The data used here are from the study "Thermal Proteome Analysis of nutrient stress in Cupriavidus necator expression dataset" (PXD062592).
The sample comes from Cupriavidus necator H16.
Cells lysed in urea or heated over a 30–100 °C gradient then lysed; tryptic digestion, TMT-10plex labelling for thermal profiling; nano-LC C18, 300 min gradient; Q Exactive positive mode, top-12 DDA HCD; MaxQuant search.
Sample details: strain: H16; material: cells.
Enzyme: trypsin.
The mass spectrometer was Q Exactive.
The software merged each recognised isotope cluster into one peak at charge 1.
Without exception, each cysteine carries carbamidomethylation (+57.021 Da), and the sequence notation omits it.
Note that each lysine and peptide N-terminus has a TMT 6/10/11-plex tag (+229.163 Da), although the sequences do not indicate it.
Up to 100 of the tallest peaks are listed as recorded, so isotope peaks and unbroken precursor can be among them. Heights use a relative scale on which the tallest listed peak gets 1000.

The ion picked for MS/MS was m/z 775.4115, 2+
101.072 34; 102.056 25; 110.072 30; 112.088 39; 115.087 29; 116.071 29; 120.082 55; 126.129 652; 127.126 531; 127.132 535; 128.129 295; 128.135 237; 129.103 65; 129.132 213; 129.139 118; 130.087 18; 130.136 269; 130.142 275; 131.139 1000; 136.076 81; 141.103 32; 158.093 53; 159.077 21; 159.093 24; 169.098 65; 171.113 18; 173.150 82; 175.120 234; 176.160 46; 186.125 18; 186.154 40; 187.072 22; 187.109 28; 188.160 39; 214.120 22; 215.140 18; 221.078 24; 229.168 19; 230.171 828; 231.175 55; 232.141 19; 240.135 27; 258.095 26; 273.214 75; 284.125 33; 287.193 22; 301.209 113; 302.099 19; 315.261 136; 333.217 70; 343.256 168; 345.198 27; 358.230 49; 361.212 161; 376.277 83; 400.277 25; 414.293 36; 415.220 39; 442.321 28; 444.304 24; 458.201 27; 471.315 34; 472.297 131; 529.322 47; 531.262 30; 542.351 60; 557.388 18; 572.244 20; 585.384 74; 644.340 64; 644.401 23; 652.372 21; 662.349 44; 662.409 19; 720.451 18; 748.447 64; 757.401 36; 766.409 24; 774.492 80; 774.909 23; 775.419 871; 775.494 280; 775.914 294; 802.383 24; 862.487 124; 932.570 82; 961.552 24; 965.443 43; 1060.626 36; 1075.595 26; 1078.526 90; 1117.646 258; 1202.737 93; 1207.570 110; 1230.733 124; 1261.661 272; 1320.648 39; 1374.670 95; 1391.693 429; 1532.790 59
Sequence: IELYNVNNGER [99%]
Elemental formula: C64[13C]4H109N18[15N]O22 | Calculated mass: 1548.8099 Da | Precursor mass error: -0.9 ppm | Bonds covered: 8 of 10 | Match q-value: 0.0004 | Protein match: Aspartate 1-decarboxylase (panD, Q9ZHI5) | Position in protein: 44-54 | Taxon: Cupriavidus necator | Residues whose order the peaks leave open: N8-E10
Matched peaks: 102.056 (imm E) | 112.088 (imm R-NH3) | 126.129 (reporter ion) | 127.126 (reporter ion) | 127.132 (reporter ion) | 128.129 (reporter ion) | 128.135 (reporter ion) | 129.132 (reporter ion) | 129.139 (reporter ion) | 130.136 (reporter ion) | 130.142 (reporter ion) | 131.139 (reporter ion) | 136.076 (imm Y) | 158.093 (y_1-NH3) | 175.120 (y_1) | 230.171 (cleaved tag) | 231.175 (cleaved tag isotope) | 315.261 (a_1) | 343.256 (b_1) | 444.304 (a_2) | 458.201 (y_4-NH3) | 472.297 (b_2) | 531.262 (y_9-NH3²⁺) | 557.388 (a_3) | 572.244 (y_5-NH3) | 585.384 (b_3) | 720.451 (a_4) | 748.447 (b_4) | 766.409 (precursor-H2O²⁺) | 802.383 (y_7) | 862.487 (b_5) | 961.552 (b_6) | 965.443 (y_8) | 1075.595 (b_7) | 1078.526 (y_9) | 1207.570 (y_10)